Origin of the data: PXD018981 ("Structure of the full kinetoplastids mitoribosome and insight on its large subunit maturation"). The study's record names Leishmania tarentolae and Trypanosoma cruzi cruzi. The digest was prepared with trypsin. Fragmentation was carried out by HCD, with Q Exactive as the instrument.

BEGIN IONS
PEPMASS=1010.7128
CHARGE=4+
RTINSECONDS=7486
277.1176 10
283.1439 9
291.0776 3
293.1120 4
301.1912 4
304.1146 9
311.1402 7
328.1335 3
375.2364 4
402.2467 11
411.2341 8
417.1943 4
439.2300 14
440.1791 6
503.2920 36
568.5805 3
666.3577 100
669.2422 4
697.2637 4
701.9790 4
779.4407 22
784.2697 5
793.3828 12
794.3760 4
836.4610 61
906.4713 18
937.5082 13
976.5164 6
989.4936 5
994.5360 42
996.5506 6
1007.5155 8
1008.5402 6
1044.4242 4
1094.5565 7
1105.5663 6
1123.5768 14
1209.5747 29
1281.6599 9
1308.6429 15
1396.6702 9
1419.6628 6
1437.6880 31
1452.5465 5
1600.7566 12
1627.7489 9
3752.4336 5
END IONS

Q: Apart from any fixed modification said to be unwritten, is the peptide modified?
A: Yes. The peptide carries the following: carbamidomethylation on C22.

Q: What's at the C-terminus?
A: It is arginine (R).

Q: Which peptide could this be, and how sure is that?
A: ISTHPEQLTSDVEYFEVDNAHC[Carbamidomethyl]ADGTEGTGIYTQVR
Chance of being right: 0.99

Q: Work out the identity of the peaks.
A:
277.12: int FE
283.14: int YF-CO
293.11: int EY
304.11: int TSD
311.14: int YF
402.25: y3
411.23: a4
439.23: b4
440.18: int EYF
503.29: y4
666.36: y5
779.44: y6
793.38: b7
836.46: y7
906.47: b8
937.51: y8
976.52: y9-H2O
989.49: b9-H2O
994.54: y9
1007.52: b9
1094.56: b10
1105.57: y10-H2O
1123.58: y10
1209.57: b11
1281.66: y12
1308.64: b12
1396.67: y13
1419.66: b13-H2O
1437.69: b13
1600.76: b14
1627.75: y15